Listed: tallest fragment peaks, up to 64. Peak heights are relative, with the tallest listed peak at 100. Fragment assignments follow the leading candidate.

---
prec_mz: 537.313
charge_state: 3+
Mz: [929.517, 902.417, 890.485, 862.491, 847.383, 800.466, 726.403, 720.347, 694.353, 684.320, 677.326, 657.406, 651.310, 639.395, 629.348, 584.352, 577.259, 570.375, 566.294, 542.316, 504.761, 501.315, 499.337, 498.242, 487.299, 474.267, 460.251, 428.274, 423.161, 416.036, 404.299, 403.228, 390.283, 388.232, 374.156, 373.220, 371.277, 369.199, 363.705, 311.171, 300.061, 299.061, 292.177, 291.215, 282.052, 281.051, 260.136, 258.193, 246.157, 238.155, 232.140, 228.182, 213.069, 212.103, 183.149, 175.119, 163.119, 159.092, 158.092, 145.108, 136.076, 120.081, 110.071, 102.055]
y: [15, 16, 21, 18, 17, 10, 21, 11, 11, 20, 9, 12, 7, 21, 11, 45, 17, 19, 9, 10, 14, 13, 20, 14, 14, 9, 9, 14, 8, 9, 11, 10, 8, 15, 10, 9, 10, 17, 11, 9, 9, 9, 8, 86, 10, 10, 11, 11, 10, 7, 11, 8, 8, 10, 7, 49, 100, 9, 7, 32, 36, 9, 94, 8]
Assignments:
- 110.071: imm H
- 145.108: cleaved tag
- 258.193: b1+
- 291.215: y1+
- 363.705: y5++
- 371.277: b2+
- 428.274: y2+
- 499.337: b3+
- 542.316: y3+
- 570.375: b4+
- 629.348: y4+
- 639.395: b5-H2O+
- 657.406: b5+
- 726.403: y5+
Peptide: [iTRAQ4plex]-IIQASLNPSNHK[iTRAQ4plex] [high, 99%]
Modifications: an iTRAQ 4-plex tag on the N-terminus and an iTRAQ 4-plex tag on K12
Share of listed intensity explained: 34%
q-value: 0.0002
Measured neutral mass: 1608.917 Da

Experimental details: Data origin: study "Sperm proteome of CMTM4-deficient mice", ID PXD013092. Sample source (organism): Mus musculus. Conditions of this sample: material: sperm; itraq mix: Cmtm4 knockout and wild type. The peptides come from proteins digested with trypsin. Mass spectrometer: Q Exactive.